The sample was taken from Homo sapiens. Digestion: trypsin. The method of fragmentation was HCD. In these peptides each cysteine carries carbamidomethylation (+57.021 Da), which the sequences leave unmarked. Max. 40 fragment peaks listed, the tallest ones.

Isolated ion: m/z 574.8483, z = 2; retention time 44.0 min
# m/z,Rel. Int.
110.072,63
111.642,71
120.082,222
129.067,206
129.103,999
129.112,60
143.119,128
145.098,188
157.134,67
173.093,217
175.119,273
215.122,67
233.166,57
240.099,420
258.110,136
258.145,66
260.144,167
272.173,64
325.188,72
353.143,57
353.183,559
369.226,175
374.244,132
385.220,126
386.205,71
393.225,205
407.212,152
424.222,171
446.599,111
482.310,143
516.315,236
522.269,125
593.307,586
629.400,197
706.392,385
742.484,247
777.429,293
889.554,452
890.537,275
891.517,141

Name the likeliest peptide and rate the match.
- MKFLLLQQK (confidence 0.99)

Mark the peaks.
120.082	imm. F
129.103	y1-H2O
258.145	y2-NH3
260.144	b2
374.244	internal FLL
385.220	y3-H2O
386.205	y3-NH3
407.212	b3
516.315	y4
629.400	y5
742.484	y6
889.554	y7

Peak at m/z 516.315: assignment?
The peak at m/z 516.315 is y4: the last 4 residues (LQQK), charge 1+.

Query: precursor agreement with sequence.
The calculated value is m/z 574.8466, and the resulting error is +2.9 ppm.